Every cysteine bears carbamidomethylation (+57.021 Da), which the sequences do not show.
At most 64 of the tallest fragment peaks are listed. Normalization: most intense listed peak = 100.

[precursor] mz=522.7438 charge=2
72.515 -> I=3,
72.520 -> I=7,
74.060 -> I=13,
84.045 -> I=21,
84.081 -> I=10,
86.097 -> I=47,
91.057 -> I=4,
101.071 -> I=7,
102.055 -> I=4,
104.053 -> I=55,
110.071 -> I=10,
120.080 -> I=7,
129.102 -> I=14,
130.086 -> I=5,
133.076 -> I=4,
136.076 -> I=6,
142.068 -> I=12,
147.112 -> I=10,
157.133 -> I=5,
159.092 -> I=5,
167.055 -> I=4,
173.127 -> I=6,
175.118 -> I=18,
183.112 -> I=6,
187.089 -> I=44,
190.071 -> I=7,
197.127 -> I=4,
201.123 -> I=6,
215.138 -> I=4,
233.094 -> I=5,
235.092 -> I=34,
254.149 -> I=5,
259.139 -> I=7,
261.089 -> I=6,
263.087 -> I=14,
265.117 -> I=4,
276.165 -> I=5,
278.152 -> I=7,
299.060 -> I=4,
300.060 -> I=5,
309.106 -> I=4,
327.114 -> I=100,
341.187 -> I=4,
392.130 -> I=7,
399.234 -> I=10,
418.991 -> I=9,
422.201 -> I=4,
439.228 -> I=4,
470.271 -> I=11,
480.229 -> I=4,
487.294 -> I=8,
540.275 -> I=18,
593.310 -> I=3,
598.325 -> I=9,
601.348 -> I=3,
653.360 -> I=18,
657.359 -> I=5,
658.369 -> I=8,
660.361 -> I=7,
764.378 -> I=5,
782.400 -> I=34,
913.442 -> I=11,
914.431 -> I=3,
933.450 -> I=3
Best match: MMEITYTR
Estimated probability: 0.99
Calculated monoisotopic mass: 1043.4780 Da
Explained intensity: 43%
Bonds covered: 7 of 7
Protein match: DUF1579 domain-containing protein (NITMOv2_0449, A0A0K2G7H0)
Taxon: Nitrospira moscoviensis
Precursor neutral mass: 1043.473 Da
Residues whose order the peaks leave open: none
Matched peaks: 175.12 y(1), 276.17 y(2), 439.23 y(3), 540.28 y(4), 653.36 y(5), 782.40 y(6), 913.44 y(7), 263.09 b(2), 392.13 b(3), 259.14 y(2)-NH3, 422.20 y(3)-NH3, 235.09 a(2), 74.06 imm(T), 84.05 imm(E-H2O), 86.10 imm(L/I), 102.06 imm(E), 104.05 imm(M), 136.08 imm(Y)

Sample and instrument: This one is from Nitrospira moscoviensis. The enzyme used for digestion was trypsin. MS instrument: Q Exactive.